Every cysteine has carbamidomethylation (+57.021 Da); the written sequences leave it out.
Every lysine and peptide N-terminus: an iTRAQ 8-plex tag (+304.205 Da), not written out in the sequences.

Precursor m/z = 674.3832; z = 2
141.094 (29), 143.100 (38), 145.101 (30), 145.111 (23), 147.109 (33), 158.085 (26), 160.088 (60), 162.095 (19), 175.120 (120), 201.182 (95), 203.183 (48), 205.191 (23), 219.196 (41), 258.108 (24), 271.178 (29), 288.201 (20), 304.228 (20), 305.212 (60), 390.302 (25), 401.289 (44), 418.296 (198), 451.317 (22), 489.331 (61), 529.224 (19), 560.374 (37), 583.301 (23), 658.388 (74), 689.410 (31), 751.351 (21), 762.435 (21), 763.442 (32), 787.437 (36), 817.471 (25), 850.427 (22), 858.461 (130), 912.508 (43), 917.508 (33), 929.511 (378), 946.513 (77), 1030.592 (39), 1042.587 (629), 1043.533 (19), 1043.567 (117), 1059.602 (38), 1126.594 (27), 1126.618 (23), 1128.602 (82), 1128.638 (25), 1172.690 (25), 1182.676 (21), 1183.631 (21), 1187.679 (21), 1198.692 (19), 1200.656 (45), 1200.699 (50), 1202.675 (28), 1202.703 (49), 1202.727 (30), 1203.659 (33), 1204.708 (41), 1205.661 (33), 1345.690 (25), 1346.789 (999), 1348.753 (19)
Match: MGEEVIPLR
Match probability: 85%
Runners-up: INREENLR 5%
Modifications: only the fixed ones | Formula: C52[13C]7H102N15[15N]O17S | Bond coverage: 5 of 8 | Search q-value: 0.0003
Annotated peaks, assuming the first: {"y(1)": 175.120, "y(2)-NH3": 271.178, "y(2)": 288.201, "tag ion": 305.212, "b(4)": 751.351, "b(5)": 850.427, "y(8)": 912.508}

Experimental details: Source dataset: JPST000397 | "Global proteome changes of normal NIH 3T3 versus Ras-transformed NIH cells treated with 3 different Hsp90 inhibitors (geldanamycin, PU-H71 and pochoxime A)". Origin (species): Mus musculus. Conditions of this sample: material: cultured fibroblast cells; time: 24 h treatment; medium: DMEM with 10% fetal bovine serum; mixed in run: normal NIH-3T3 and Ras-transformed NIH-3T3 cells treated with vehicle (DMSO), geldanamycin, PU-H71 or pochoxime A. The protein sample was treated with trypsin for digestion. Analysis was carried out on TripleTOF 5600.